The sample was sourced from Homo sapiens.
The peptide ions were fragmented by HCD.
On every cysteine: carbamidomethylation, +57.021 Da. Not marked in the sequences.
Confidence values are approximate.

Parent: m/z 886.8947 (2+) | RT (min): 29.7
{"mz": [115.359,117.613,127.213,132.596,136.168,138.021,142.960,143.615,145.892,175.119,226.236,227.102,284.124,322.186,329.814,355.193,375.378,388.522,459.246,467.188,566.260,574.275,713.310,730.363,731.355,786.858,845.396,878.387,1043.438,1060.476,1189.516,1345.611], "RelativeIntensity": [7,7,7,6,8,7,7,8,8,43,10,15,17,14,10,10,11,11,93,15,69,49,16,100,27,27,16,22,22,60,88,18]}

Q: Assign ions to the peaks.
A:
175.12	y(1)
322.19	y(2)
459.25	y(3)
574.28	y(4)
730.36	y(6)
845.40	y(7)
1060.48	y(9)
1189.52	y(10)
1345.61	y(12)
713.31	b(8)
1043.44	b(11)
467.19	b(6)-H2O
566.26	b(7)-H2O
878.39	precursor-NH3 2+
227.10	internal PE
284.12	internal PEG

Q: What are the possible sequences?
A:
1. GGSPEGVESQDGVDHFR, probability 99%

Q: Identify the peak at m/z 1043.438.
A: m/z 1043.438 is due to b(11), that is, the first 11 residues (GGSPEGVESQD), charge 1+.